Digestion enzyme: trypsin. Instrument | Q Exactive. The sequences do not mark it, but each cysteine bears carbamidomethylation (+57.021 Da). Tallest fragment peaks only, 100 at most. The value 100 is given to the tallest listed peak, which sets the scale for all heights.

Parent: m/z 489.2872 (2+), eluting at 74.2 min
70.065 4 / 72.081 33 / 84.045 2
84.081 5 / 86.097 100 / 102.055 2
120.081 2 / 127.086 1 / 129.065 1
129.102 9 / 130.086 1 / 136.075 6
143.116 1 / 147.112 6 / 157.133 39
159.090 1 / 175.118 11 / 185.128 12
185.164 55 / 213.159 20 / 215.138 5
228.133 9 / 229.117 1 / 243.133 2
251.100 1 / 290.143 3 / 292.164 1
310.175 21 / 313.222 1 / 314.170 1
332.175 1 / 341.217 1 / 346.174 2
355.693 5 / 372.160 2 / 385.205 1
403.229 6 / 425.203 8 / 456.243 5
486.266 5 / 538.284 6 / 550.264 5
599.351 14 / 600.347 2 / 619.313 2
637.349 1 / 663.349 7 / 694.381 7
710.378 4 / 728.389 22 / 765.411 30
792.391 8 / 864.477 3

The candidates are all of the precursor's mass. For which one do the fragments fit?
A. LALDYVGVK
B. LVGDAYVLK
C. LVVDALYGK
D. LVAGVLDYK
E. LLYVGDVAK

D fits best. Matched b and y ions per candidate: 3 for A, 7 for B, 4 for C, 10 for D and 2 for E.

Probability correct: 99%
Fragment matches:
72.081 imm(V)
84.081 imm(K-NH3)
86.097 imm(L/I)
129.065 internal AG
129.102 y1-H2O
130.086 y1-NH3
136.075 imm(Y)
147.112 y1
185.164 a2
213.159 b2
228.133 internal VAG
229.117 internal LD
292.164 y2-H2O
310.175 y2
313.222 a4
341.217 b4
385.205 internal GVLD
425.203 y3
538.284 y4
637.349 y5
694.381 y6
765.411 y7
864.477 y8